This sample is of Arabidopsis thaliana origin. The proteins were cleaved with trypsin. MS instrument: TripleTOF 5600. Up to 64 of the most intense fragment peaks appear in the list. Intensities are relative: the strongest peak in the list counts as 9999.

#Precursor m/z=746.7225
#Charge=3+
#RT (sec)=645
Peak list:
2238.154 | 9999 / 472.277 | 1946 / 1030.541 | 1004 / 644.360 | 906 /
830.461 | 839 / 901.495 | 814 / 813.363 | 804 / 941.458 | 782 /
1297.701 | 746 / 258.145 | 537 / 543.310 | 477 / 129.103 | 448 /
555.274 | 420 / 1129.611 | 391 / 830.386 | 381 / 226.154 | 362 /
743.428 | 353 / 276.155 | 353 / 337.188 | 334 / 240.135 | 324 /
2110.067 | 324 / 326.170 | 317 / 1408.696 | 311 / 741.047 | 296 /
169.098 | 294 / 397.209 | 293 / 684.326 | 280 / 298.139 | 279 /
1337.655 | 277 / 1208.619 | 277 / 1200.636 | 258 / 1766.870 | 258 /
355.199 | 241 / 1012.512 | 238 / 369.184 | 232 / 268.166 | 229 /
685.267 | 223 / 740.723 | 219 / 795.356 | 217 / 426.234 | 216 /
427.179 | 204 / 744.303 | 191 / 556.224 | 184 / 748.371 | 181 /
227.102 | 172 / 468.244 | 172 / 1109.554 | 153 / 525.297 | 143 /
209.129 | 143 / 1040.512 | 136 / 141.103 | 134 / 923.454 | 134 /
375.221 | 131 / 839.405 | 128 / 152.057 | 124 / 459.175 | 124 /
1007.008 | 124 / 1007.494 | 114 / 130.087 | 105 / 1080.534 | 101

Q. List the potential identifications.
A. KPEAEEEKPAVEASVTAPVEK
Reliability: very strong, 99%

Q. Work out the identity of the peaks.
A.
| m/z | ion |
|---|---|
| 129.10 | y1-H2O |
| 130.09 | y1-NH3 |
| 169.10 | b3-H2O 2+ |
| 209.13 | b2-NH3 |
| 226.15 | b2 |
| 227.10 | int PE |
| 258.15 | y2-H2O |
| 268.17 | int PAV |
| 276.16 | y2 |
| 298.14 | int PEA |
| 326.17 | int PVE |
| 337.19 | b3-H2O |
| 355.20 | b3 |
| 375.22 | y3 |
| 397.21 | int PAVE |
| 426.23 | b4 |
| 427.18 | int PEAE |
| 459.18 | int EAEE |
| 468.24 | int PAVEA |
| 472.28 | y4 |
| 525.30 | y5-H2O |
| 543.31 | y5 |
| 555.27 | b5 |
| 556.22 | int PEAEE |
| 644.36 | y6 |
| 684.33 | b6 |
| 685.27 | int PEAEEE |
| 740.72 | parent-H2O 3+ |
| 741.05 | parent-NH3 3+ |
| 743.43 | y7 |
| 748.37 | b14 2+ |
| 795.36 | b7-H2O |
| 813.36 | b7 |
| 830.46 | y8 |
| 839.41 | b16-H2O 2+ |
| 901.50 | y9 |
| 923.45 | b8-H2O |
| 941.46 | b8 |
| 1007.01 | y19 2+ |
| 1030.54 | y10 |
| 1109.55 | b10 |
| 1129.61 | y11 |
| 1200.64 | y12 |
| 1208.62 | b11 |
| 1297.70 | y13 |
| 1337.66 | b12 |
| 1408.70 | b13 |
| 1766.87 | b17 |
| 2110.07 | y20 |
| 2238.15 | parent |

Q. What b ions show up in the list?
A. b2, b3, b4, b5, b6, b7, b8, b10, b11, b12, b13, b14 and b17.

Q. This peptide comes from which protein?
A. Cytosolic calcium-binding protein 1 (CCaP1, Q9SXE9), residues 129 to 149 (not unique: other genes encoding it, 3).